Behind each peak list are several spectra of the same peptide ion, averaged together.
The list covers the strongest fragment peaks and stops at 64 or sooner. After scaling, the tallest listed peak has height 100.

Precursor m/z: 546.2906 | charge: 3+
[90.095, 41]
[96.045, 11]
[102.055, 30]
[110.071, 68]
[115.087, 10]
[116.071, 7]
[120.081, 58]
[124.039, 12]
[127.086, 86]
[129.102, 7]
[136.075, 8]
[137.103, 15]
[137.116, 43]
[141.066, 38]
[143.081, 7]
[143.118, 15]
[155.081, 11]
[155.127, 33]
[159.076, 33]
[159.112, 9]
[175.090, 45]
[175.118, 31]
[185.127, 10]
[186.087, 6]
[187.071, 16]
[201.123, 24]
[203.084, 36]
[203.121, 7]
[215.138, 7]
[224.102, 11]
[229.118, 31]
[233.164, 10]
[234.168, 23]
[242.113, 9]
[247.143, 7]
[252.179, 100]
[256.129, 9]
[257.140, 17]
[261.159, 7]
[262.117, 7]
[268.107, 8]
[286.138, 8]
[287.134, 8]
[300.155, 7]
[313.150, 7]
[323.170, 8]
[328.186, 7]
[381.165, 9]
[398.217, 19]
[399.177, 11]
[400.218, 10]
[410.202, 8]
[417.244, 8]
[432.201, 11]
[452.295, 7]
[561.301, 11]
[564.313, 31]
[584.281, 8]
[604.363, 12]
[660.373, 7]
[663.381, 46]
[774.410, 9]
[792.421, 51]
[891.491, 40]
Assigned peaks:
155.13  y1
252.18  y2
452.30  y4
187.07  b2
300.16  b3
584.28  b5
137.12  y1-H2O
234.17  y2-H2O
159.08  a2
224.10  int. PGS-H2O
242.11  int. PGS
398.22  int. IFH
399.18  int. HFN
432.20  int. FHF
102.06  imm. E
110.07  imm. H
120.08  imm. F
Best candidate: GEIFHFNPGSVSIPK(+8.01) (high)
Modifications: a heavy SILAC label on K15; Elemental formula: C70[13C]6H113N17[15N]2O21; Monoisotopic mass: 1635.8500 Da; Bonds covered: 6 of 14; Protein: Phosphodiesterase YfcE (yfcE, P67095); Position in protein: 137-151

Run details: Organism: Escherichia coli. Fragmentation was done with HCD.